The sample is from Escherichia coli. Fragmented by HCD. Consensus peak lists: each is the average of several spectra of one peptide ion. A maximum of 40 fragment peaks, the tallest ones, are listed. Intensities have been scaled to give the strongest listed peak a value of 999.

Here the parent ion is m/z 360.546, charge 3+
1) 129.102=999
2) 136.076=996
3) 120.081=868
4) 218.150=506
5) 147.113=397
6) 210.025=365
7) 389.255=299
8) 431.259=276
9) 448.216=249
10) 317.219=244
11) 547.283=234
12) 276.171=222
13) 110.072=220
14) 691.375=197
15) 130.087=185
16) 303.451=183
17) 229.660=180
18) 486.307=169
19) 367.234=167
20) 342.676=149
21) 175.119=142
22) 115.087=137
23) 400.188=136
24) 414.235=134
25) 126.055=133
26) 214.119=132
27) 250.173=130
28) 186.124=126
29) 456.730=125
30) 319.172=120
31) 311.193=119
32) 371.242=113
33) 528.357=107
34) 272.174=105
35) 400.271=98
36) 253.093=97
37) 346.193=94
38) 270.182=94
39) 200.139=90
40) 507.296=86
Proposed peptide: FKIPYNVAK
Posterior probability: 0.99
Calculated monoisotopic mass: 1078.6175 Da
Explained intensity: 67%
Residues the ladder does not order: F1-K2
Marked peaks:
1) 129.102=999 "y1-H2O"
2) 136.076=996 "imm Y"
3) 120.081=868 "imm F"
4) 218.150=506 "y2"
5) 147.113=397 "y1"
6) 210.025=365 "?"
7) 389.255=299 "b3"
8) 431.259=276 "y4"
9) 448.216=249 "internal YNVA"
10) 317.219=244 "y3"
11) 547.283=234 "?"
12) 276.171=222 "b2"
13) 110.072=220 "?"
14) 691.375=197 "y6"
15) 130.087=185 "y1-NH3"
16) 303.451=183 "?"
17) 229.660=180 "?"
18) 486.307=169 "b4"
19) 367.234=167 "?"
20) 342.676=149 "?"
21) 175.119=142 "?"
22) 115.087=137 "?"
23) 400.188=136 "?"
24) 414.235=134 "y4-NH3"
25) 126.055=133 "?"
26) 214.119=132 "internal NV"
27) 250.173=130 "?"
28) 186.124=126 "b3-H2O²⁺"
29) 456.730=125 "?"
30) 319.172=120 "?"
31) 311.193=119 "?"
32) 371.242=113 "b3-H2O"
33) 528.357=107 "?"
34) 272.174=105 "?"
35) 400.271=98 "?"
36) 253.093=97 "?"
37) 346.193=94 "y6²⁺"
38) 270.182=94 "?"
39) 200.139=90 "y2-H2O"
40) 507.296=86 "?"